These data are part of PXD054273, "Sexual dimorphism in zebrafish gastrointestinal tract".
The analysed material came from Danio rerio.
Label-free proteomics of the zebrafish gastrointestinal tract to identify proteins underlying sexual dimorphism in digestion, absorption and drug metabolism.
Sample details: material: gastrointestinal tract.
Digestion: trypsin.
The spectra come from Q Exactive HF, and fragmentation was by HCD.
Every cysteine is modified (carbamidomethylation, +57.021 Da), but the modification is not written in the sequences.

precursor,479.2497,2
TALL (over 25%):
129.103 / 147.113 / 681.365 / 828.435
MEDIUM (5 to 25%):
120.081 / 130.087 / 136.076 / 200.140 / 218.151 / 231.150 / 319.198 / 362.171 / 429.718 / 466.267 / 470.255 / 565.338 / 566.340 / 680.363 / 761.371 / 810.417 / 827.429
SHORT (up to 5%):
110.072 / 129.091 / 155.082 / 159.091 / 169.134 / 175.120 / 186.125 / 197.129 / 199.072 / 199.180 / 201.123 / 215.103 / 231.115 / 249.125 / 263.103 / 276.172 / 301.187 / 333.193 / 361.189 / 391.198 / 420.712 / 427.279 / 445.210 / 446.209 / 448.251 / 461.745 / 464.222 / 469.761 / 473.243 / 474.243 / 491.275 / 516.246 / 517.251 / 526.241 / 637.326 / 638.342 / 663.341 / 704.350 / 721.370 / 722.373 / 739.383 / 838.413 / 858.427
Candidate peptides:
1. VPGFSHWK, probability 99%
Modifications: none | Elemental formula: C47H64N12O10 | Calculated mass: 956.4868 Da | Explained intensity: 46% | Bonds covered: 6 of 7 | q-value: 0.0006 | Protein match: Sushi domain-containing protein 2 isoform X1 (susd2, A0AC58JNN6) | Observed mass: 956.485 Da | Residues the ladder does not order: F4-S5
Peak labels: H immonium (110.07), F immonium (120.08), y1-18 (129.10), y1-17 (130.09), y1 (147.11), W immonium (159.09), a2 (169.13), b2 (197.13), y2 (333.19), y7-18(2+) (420.71), y7(2+) (429.72), y3 (470.26), int PGFSH (526.24), y5 (704.35), y6 (761.37), y7 (858.43)
Further peaks fit a co-eluting peptide: KFDVFTAK, charge 2, m/z 478.27; its peaks: y2 (218.15), b2 (276.17), y3 (319.20), b3 (391.20), y4 (466.27), y5 (565.34), y6 (680.36), y7 (827.43)